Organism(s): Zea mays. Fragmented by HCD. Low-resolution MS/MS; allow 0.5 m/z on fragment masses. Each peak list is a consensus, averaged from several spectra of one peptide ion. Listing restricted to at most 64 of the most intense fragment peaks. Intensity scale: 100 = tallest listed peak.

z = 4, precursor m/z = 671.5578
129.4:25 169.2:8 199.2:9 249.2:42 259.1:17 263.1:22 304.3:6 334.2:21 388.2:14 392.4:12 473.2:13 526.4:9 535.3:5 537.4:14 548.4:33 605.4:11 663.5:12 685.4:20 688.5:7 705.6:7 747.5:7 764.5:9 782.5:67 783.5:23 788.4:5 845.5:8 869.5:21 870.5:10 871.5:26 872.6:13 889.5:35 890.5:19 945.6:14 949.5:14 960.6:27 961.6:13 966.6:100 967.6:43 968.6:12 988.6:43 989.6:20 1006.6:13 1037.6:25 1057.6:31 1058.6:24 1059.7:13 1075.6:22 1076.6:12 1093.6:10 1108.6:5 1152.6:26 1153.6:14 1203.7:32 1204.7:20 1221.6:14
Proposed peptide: EFEFRPTVSQYM(+15.99)DAPSPHGETNK (confident, 99%)
Modified residues: oxidation on M12 | Elemental formula: C117H171N31O40S | Calculated mass: 2682.2020 Da | Intensity explained: 50%
Peak annotations:
548.4	y5
685.4	y6 +H
782.5	y7 +P
869.5	y8 +S
966.6	y9 +P
1037.6	y10 +A
1152.6	y11 +D
1006.6	b8
1093.6	b9 +S
1221.6	b10 +Q
764.5	y7-H2O
949.5	y9-NH3
259.1	b2-H2O
388.2	b3-H2O
535.3	b4-H2O
788.4	b6-H2O
1075.6	b9-H2O
249.2	a2
783.5	y7 M+1
870.5	y8 M+1
967.6	y9 M+1
1153.6	y11 M+1